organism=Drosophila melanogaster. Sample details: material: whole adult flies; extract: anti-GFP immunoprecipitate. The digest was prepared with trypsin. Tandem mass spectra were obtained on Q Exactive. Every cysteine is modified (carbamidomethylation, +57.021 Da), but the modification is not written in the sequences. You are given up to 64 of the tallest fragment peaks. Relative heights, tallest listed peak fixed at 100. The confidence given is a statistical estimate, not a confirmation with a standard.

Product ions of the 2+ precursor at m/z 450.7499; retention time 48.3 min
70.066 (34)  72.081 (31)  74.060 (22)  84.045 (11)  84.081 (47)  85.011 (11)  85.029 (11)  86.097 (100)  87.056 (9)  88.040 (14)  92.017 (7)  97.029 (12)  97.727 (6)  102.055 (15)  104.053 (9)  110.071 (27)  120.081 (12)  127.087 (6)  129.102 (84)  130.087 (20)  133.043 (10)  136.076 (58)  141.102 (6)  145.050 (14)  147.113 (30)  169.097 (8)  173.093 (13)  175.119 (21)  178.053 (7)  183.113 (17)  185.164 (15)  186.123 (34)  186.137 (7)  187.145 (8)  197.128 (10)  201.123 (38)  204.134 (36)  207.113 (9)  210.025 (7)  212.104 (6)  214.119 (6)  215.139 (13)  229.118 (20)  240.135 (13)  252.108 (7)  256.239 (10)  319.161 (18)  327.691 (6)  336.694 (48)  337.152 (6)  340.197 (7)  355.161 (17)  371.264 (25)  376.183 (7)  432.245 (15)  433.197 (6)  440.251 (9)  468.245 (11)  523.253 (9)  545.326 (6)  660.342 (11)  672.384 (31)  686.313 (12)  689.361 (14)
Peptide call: LDPNKWK, toss-up
Annotated peaks: 147.113 y1, 672.384 y5, 336.694 y5 2+, 229.118 b2, 129.102 y1-H2O, 130.087 y1-NH3, 201.123 a2, 340.197 internal PNK, 70.066 imm P, 84.081 imm K-NH3, 86.097 imm L/I, 87.056 imm N, 88.040 imm D